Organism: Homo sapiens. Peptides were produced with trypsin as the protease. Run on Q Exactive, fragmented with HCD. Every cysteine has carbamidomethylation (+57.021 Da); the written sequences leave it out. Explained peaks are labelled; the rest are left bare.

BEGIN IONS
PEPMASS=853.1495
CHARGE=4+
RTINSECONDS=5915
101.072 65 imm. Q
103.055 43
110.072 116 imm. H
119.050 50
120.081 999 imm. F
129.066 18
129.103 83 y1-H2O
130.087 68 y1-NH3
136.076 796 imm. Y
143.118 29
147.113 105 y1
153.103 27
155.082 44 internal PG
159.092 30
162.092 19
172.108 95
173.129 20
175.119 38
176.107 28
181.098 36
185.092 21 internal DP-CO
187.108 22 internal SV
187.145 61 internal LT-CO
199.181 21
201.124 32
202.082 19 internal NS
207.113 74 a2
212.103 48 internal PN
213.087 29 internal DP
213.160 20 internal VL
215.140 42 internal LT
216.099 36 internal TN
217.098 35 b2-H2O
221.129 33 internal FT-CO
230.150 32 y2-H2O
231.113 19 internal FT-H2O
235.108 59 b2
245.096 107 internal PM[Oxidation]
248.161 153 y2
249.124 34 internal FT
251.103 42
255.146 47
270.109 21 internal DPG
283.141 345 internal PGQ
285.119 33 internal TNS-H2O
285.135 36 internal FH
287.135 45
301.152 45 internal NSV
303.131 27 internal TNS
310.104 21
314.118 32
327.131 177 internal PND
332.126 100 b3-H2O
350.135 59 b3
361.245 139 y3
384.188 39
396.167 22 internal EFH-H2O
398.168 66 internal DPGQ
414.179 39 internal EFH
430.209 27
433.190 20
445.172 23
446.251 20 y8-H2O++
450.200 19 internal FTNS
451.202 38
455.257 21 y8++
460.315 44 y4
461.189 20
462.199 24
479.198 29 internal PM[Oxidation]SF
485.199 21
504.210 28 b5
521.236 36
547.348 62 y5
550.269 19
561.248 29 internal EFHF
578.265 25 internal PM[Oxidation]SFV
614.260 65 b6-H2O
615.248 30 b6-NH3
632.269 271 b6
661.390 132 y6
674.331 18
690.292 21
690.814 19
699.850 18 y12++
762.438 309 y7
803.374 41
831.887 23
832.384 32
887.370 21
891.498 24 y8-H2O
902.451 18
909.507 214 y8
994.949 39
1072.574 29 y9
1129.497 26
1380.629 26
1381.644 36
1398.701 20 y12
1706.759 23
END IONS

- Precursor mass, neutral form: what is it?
  It comes to 3408.569 Da, via (m/z − 1.00728) × 4.

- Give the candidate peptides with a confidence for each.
  FSDPGQPM[Oxidation]SFVLEFHFEPNDYFTNSVLTK 0.99

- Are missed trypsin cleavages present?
  Count: 0.

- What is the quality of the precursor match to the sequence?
  Taking 853.1485 as the calculated m/z, the error equals +1.2 ppm.

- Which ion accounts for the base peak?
  Identity of m/z 120.081: imm. F - the immonium ion of phenylalanine.

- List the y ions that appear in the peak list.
  y1, y2, y3, y4, y5, y6, y7, y8, y9 and y12.